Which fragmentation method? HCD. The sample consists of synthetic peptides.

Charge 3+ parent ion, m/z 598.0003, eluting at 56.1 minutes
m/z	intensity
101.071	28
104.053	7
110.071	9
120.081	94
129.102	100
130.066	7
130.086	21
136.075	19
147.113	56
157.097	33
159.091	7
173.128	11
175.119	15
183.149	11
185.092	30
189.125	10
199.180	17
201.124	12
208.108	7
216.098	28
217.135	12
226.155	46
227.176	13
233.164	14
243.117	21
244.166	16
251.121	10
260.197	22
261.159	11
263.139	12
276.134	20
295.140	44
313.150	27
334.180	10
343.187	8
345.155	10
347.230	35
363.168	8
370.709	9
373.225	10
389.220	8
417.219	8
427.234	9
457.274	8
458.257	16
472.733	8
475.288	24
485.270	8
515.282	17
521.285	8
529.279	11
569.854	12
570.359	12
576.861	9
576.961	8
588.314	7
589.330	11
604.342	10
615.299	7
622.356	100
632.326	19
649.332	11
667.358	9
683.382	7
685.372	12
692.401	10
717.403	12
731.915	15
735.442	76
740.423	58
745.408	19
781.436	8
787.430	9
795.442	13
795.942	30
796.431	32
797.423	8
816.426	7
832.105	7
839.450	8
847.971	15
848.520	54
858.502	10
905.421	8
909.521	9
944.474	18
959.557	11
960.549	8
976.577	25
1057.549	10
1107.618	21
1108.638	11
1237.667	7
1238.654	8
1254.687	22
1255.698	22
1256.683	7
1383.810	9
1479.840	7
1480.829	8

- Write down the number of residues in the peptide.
  15 residues long.

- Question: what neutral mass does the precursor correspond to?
  1790.979 Da, the result of (m/z minus 1.00728) times 3.

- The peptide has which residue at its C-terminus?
  That is lysine (K).

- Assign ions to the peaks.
  y1 147.113
y2 260.197
y3 347.230
y4 475.288
y5 622.356
y6 735.442
y7 848.520
y8 976.577
y9 1107.618
y10 1254.687
y12 1479.840
y12^2 740.423
y14^2 847.971
b2 185.092
b3 313.150
b6 685.372
b6^2 343.187
b8 944.474
b8^2 472.733
b9 1057.549
b9^2 529.279
y1-18 129.102
y1-17 130.086
y4-18 457.274
y4-17 458.257
y5-18 604.342
y8-17 959.557
y10-17 1237.667
y11-17^2 683.382
y12-17^2 731.915
y13-18^2 795.442
y13-17^2 795.942
y14-17^2 839.450
b3-18 295.140
b6-18 667.358
b6-18^2 334.180
a2 157.097
int. SL-28 173.128
int. LL-28 199.180
int. SL 201.124
int. SQ 216.098
int. PK 226.155
int. LL 227.176
int. LF-28 233.164
int. LF 261.159
int. FQ 276.134
int. FQS-18 345.155
int. FQS 363.168
int. PKF 373.225
int. LFQ 389.220
int. PKFMQ 632.326
int. PKFMQL 745.408
Imm-Q 101.071
Imm-M 104.053
Imm-F 120.081
y10 isotope 1255.698

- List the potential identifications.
  1) PSQPKFMQLLFQSLK, firm

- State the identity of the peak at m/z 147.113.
  What appears at m/z 147.113 is y1, namely the last residue (K), charge 1+.

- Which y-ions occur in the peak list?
  y1, y2, y3, y4, y5, y6, y7, y8, y9, y10, y12 and y14.